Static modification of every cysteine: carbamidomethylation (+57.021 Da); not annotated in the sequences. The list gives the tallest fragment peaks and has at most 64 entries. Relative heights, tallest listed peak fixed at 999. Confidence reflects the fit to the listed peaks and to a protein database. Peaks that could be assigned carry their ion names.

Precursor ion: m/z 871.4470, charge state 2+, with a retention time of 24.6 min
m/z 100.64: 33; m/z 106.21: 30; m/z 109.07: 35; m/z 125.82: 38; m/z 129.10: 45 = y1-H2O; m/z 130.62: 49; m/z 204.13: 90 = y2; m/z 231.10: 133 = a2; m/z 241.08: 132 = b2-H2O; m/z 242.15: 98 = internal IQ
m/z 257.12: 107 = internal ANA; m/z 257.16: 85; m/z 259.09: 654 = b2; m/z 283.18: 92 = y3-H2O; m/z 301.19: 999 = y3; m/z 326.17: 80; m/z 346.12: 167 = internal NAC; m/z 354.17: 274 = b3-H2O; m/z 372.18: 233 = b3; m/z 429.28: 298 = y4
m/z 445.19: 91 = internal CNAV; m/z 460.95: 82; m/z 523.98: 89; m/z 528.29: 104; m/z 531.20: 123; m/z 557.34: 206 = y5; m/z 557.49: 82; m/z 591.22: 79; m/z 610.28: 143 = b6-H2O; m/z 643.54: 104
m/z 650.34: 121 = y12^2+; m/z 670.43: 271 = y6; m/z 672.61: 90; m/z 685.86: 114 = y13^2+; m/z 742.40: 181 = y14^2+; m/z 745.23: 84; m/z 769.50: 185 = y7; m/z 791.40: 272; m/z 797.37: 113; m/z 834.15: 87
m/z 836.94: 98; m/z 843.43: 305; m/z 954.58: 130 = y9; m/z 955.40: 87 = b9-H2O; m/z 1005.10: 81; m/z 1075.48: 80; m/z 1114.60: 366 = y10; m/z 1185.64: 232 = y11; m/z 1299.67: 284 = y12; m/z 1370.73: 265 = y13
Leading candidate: EEIANACNAVIQKPGK
Assignment confidence: 99%
PTMs: only the fixed ones
Elemental formula: C73H124N22O25S
Calculated mass: 1740.8829 Da
Precursor mass error: -2.0 ppm
Observed mass: 1740.879 Da

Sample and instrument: Conditions of this sample: run type: standard. How were the ions fragmented? By HCD. The peptides are synthetic standards.